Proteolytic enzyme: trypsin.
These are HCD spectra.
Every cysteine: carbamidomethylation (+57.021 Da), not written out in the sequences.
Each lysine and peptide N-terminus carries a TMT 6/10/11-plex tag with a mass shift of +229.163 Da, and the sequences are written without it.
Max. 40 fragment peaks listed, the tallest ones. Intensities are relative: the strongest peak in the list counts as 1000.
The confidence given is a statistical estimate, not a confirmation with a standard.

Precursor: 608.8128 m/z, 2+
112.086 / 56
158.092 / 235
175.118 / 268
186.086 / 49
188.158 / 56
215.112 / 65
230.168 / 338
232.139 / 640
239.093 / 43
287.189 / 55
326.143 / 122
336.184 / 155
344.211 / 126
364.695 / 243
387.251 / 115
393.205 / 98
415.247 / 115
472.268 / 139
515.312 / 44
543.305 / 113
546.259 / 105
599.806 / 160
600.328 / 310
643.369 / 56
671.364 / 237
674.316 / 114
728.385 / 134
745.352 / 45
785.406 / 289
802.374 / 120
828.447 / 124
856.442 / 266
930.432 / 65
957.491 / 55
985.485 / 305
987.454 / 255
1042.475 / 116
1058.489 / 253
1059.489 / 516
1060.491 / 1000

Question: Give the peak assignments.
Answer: {"175.118": "y1+", "232.139": "y2+", "546.259": "y6+", "674.316": "y8+", "745.352": "y9+", "802.374": "y10+", "930.432": "y12+", "287.189": "b1+", "344.211": "b2+", "415.247": "b3+", "472.268": "b4+", "543.305": "b5+", "600.328": "b6+", "671.364": "b7+", "728.385": "b8+", "785.406": "b9+", "856.442": "b10+", "985.485": "b11+", "158.092": "y1-NH3+", "215.112": "y2-NH3+", "387.251": "a3+", "515.312": "a5+", "643.369": "a7+", "828.447": "a10+", "957.491": "a11+", "599.806": "parent-H2O++", "186.086": "int GAG", "112.086": "immonium R-NH3", "230.168": "whole tag"}

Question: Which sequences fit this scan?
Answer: GGAGAGAGGAEGR
Confidence: confident, 99%